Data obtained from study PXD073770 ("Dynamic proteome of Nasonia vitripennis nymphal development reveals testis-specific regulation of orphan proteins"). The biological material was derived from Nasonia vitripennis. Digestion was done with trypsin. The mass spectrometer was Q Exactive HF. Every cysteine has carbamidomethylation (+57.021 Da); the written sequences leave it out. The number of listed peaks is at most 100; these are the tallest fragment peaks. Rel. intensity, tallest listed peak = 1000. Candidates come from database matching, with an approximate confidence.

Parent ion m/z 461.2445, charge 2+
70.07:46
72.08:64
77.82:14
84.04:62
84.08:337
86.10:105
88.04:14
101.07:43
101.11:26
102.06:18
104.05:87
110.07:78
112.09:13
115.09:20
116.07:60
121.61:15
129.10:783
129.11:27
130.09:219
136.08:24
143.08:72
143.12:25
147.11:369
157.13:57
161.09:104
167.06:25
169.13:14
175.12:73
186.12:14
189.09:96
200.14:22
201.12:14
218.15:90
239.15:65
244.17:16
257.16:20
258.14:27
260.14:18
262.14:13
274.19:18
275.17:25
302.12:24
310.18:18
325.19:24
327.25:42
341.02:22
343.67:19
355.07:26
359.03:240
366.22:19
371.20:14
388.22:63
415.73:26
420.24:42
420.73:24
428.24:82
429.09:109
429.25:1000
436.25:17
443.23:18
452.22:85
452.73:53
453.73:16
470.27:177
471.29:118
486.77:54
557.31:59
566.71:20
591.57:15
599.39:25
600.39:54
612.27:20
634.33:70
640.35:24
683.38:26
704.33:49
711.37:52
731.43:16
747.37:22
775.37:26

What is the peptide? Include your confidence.
VRVDSM(+15.99)AK, strong, 95%

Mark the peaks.
72.08: imm V; 84.08: imm K-17; 88.04: imm D; 101.11: imm K; 104.05: imm M; 112.09: imm R-17; 129.10: y1-18; 129.11: imm R; 130.09: y1-17; 147.11: y1; 200.14: y2-18; 201.12: y2-17; 218.15: y2; 239.15: b2-17; 327.25: a3; 343.67: b6-18^2; 388.22: y4-64; 429.25: precursor-64^2; 452.22: y4; 452.73: precursor-17^2; 470.27: b4; 557.31: b5; 704.33: b6; 711.37: b7-64; 775.37: b7

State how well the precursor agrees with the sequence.
The m/z calculates to 461.2448, so the error is -0.5 ppm.

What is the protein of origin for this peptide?
T-complex protein 1 subunit beta (A0A7M7LNN9), residues 255 to 262.